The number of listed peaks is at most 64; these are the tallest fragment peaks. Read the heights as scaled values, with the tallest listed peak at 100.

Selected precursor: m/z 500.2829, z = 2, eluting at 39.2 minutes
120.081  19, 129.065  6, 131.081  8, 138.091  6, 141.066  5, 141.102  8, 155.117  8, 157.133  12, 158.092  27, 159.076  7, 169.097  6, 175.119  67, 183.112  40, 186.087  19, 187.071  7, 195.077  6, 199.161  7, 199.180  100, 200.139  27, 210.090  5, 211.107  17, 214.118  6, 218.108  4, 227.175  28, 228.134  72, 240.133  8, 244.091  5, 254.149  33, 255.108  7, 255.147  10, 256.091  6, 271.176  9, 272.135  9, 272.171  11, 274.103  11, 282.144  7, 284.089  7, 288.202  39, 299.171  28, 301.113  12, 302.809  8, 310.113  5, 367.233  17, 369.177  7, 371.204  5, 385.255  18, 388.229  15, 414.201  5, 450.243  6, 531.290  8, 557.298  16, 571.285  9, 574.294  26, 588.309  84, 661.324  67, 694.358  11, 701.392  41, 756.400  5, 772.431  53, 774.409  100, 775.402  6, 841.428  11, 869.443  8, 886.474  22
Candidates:
* LNALGNELR (near certain, 99%)
Formula: C42H74N14O14
Theoretical neutral mass: 998.5509 Da
Precursor mass error: +0.4 ppm
Cleavages seen: 7 of 8
Fragment assignments: 588.309 y5; 228.134 b2; 175.119 y1; 772.431 y7; 701.392 y6; 288.202 y2; 299.171 b3; 200.139 a2; 158.092 y1-NH3; 886.474 y8; 186.087 internal NA; 211.107 b2-NH3; 301.113 internal GNE; 571.285 y5-NH3; 271.176 a3; 531.290 y4; 869.443 y8-NH3; 282.144 b3-NH3; 244.091 internal NE; 414.201 internal LGNE
Another precursor seems to contribute: LILSGEVNR (2+, m/z 500.79): 227.175 b2; 388.229 y3; 574.294 y5; 661.324 y6; 774.409 y7

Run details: Species listed for the study: Candida albicans and Proteus mirabilis HI4320. Recorded for this sample: strain: HI4320; medium: KBM cell culture medium; treatment: none (unconditioned medium); time: 5 h. Digest: trypsin. Data acquired on Q Exactive HF.